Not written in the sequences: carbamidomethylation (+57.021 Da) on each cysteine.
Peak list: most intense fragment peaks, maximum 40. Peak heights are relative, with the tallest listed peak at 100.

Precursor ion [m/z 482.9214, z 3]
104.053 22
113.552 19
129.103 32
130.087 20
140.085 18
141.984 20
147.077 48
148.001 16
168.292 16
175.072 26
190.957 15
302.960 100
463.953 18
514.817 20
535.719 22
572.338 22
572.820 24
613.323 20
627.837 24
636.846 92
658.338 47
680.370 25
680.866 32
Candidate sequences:
  SSEDQGIKGRIEK	fairly confident
Modifications: none
Elemental formula: C59H103N19O23
Precursor mass error: -3.5 ppm
Matched intensity: 49%
Backbone bonds with an ion: 4 of 12
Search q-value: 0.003
From protein: Death-inducer obliterator 1 (DIDO1, Q9BTC0)
Residues: 360-372
Taxon: Homo sapiens
Stretches of unproven order: Q5-K13
Peak assignments:
129.103 y1-H2O
130.087 y1-NH3
147.077 a2
175.072 b2
514.817 y9²⁺
572.338 y10²⁺
627.837 y11-H2O²⁺
636.846 y11²⁺
680.370 y12²⁺
680.866 y12²⁺ 13C

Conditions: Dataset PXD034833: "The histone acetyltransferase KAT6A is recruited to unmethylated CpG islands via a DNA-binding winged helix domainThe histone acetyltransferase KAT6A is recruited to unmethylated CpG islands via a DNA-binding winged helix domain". This sample is of Homo sapiens origin. Sample conditions: strain: HEK293; material: cells; extract: FLAG immunoprecipitation. Proteins were cut into peptides with trypsin. Spectra were recorded on Q Exactive HF using HCD fragmentation.